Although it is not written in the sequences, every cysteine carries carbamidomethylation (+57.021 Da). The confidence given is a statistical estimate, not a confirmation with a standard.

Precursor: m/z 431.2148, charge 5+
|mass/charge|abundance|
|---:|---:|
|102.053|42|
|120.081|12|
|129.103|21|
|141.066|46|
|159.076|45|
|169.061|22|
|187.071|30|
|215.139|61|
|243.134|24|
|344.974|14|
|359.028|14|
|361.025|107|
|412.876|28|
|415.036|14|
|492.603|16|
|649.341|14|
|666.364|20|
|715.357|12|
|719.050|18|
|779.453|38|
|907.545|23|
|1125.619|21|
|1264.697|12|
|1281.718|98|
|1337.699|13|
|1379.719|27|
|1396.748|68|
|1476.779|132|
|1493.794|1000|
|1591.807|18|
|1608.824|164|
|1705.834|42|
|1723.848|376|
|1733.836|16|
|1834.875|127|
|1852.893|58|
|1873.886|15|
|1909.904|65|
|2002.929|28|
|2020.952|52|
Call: LEGEDDPDRSMKLSFRTR, probability 99%
Modifications: none; Explained intensity: 88%; Bond coverage: 11 of 17; Protein: Chromogranin-A (Chga, P26339); Organism: Mus musculus; Neutral mass: 2151.038 Da; Residues whose order the peaks leave open: L1-E2, S10-M11, S14-R18
What each peak is: 102.053 E immonium | 120.081 F immonium | 159.076 int EG-CO | 169.061 int EG-H2O | 187.071 int EG | 215.139 a2 | 243.134 b2 | 649.341 y5-NH3 | 666.364 y5 | 715.357 int PDRSMK | 779.453 y6 | 907.545 y7 | 1125.619 y9 | 1264.697 y10-NH3 | 1281.718 y10 | 1379.719 y11-NH3 | 1396.748 y11 | 1476.779 y12-NH3 | 1493.794 y12 | 1591.807 y13-NH3 | 1608.824 y13 | 1705.834 y14-H2O | 1723.848 y14 | 1834.875 y15-H2O | 1852.893 y15 | 1909.904 y16 | 2020.952 y17-H2O

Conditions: Species in the dataset: Homo sapiens and Mus musculus. Note that the peptides were measured with no protease digestion. Analysis was carried out on Q Exactive.